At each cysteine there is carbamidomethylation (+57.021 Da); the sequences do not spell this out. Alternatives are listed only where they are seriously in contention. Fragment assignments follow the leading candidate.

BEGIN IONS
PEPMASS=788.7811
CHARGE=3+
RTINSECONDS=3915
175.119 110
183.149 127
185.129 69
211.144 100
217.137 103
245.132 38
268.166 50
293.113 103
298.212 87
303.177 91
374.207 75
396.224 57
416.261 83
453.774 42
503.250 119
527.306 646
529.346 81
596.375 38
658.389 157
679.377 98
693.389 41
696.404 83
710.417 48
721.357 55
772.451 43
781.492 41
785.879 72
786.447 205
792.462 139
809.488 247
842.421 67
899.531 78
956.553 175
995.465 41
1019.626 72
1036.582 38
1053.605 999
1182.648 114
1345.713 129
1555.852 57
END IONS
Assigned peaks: y9 at 1053.605, y9^2+ at 527.306, b9 at 809.488, y6 at 786.447, y8 at 956.553, y5 at 658.389, b9-NH3 at 792.462, y11 at 1345.713, int(PI-CO) at 183.149, int(PIYE) at 503.250, y10 at 1182.648, y1 at 175.119, int(YE) at 293.113, int(PI) at 211.144, y2 at 303.177, b3 at 298.212, y3 at 416.261, y4 at 529.346, y7 at 899.531, int(PIY) at 374.207, b11 at 1019.626, b2 at 185.129, y13 at 1555.852, int(PGLQ) at 396.224, int(PGL) at 268.166, b8 at 710.417, a9 at 781.492, b8-NH3 at 693.389, b6 at 596.375, y9-NH3 at 1036.582
Candidate: IALLNAGGVPIYEPGLQELIQR
Probability correct: 0.99
Formula: C108H178N28O31
Calculated mass: 2363.3213 Da
Source protein: UDP-glucose 6-dehydrogenase (ugd, Q0KDH2)
Protein positions: 36-57
Protein's organism: Cupriavidus necator

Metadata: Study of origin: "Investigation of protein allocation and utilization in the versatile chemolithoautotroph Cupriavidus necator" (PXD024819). Sample organism: Cupriavidus necator H16. Digestion of the proteins employed trypsin. Instrument: Q Exactive HF; fragmentation: HCD.